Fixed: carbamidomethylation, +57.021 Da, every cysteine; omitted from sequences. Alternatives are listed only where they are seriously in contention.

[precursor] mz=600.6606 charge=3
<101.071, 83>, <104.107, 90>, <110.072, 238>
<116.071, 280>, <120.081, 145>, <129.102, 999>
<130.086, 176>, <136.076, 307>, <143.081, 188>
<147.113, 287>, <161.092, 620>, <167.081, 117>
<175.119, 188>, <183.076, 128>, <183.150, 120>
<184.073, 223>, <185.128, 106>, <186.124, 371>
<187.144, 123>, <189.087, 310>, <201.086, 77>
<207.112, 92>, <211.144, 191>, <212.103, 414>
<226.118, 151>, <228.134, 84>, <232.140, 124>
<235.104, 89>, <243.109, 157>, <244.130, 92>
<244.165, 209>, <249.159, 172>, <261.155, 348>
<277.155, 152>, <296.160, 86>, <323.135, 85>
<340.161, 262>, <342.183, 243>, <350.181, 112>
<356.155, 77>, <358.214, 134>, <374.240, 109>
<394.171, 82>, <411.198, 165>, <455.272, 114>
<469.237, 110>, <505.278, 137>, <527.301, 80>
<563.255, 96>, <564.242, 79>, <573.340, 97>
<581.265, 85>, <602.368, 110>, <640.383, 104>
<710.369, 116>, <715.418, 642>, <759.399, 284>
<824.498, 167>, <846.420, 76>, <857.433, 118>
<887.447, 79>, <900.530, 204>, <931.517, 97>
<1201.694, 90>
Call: TSPNQASTIGKPLMINK [0.99]
Calculated mass: 1798.9611 Da | Bond coverage: 8 of 16 | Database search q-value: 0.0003 | Protein match: phenylalanine--tRNA ligase (NCU08888, Q1K6A2) | Residues: 373-389 | Organism: Neurospora crassa | Order taken from the database: T1-S2, P3-A6, S7-I9, G10-K11, P12-L13
Peak assignments:
y1-H2O	129.102
y6	715.418
a2	161.092
y2	261.155
b2	189.087
y1	147.113
PNQ internal	340.161
PLM internal	342.183
y8	900.530
y1-NH3	130.086
PNQA internal	411.198
y4	505.278
y6++	358.214
PLMI internal	455.272
y3	374.240
y2-NH3	244.130
y11	1201.694
b6-H2O	581.265
Q immonium	101.071

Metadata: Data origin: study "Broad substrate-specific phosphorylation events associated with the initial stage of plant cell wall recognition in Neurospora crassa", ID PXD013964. The analysed material came from Neurospora crassa. Sample conditions: strain: FGSC 2489; genotype: wild type; medium: Vogel's salts, pre-grown on 2% sucrose; treatment: glucomannodextrins; dose: 2 mM; time: 2 minute. The protease here was trypsin. Acquisition instrument: Q Exactive.